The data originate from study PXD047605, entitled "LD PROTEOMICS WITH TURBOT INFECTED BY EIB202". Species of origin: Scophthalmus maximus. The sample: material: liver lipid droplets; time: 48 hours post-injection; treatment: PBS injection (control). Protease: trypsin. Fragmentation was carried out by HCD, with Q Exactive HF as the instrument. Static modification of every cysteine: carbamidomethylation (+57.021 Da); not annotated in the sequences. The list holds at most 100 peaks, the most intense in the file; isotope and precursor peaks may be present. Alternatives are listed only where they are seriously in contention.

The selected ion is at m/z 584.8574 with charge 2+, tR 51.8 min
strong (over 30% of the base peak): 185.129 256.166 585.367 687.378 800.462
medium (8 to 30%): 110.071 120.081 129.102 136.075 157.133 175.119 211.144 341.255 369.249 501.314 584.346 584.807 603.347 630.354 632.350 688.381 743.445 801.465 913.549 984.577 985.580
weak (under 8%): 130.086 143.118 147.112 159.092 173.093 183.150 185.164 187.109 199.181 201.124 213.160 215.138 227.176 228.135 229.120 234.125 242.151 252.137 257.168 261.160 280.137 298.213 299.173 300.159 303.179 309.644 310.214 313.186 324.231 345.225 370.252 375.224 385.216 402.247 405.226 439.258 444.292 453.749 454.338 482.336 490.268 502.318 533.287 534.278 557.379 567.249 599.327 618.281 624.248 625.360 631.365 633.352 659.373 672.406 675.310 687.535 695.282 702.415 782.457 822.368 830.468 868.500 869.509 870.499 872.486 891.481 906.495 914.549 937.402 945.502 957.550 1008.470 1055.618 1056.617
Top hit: LAALIGEVVGAR [99%]
PTMs: none; Molecular formula: C52H93N15O15; Calculated mass: 1167.6976 Da; Precursor neutral mass: 1167.700 Da; Stretches of unproven order: G10-A11
Fragment assignments:
157.133: a2
175.119: y1
185.129: b2
199.181: int(LI-CO)
201.124: int(EV-CO)
227.176: int(LI)
228.135: int(VGA)
229.120: int(EV)
256.166: b3
257.168: b3 13C
298.213: int(ALI)
303.179: y3
341.255: a4
369.249: b4
370.252: b4 13C
385.216: y4-NH3
402.247: y4
454.338: a5
482.336: b5
501.314: y5
502.318: y5 13C
630.354: y6
687.378: y7
688.381: y7 13C
782.457: y8-H2O
800.462: y8
801.465: y8 13C
913.549: y9
914.549: y9 13C
984.577: y10
985.580: y10 13C
1055.618: y11
1056.617: y11 13C